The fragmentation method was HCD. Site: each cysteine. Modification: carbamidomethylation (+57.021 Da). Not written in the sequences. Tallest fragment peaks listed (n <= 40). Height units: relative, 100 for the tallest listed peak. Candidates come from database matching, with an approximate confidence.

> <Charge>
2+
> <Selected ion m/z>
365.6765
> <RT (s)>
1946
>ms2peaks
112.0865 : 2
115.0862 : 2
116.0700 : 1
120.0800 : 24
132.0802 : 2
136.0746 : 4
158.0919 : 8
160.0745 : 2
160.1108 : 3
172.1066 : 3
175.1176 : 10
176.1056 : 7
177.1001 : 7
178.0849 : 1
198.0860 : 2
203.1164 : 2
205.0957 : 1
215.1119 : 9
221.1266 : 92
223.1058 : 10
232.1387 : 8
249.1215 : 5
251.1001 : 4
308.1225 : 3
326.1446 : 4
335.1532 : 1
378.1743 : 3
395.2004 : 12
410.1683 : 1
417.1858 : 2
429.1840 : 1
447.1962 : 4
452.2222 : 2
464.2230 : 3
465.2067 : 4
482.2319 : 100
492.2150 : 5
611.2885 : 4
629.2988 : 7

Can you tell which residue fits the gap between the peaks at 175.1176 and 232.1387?
A difference of 57.0211 is observed; it matches glycine (G), residue mass 57.0215.

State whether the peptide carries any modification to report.
None to report.

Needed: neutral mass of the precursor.
729.338 Da, the result of (m/z minus 1.00728) times 2.

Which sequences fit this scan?
1. TFSYGR, 99%

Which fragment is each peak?
mz,ion
112.0865,imm(R-NH3)
120.0800,imm(F)
136.0746,imm(Y)
158.0919,y(1)-NH3
175.1176,y(1)
215.1119,y(2)-NH3
221.1266,a(2)
223.1058,internal-SY-CO
232.1387,y(2)
249.1215,b(2)
251.1001,internal-SY
308.1225,internal-SYG
378.1743,y(3)-NH3
395.2004,y(3)
464.2230,y(4)-H2O
465.2067,y(4)-NH3
482.2319,y(4)
611.2885,y(5)-H2O
629.2988,y(5)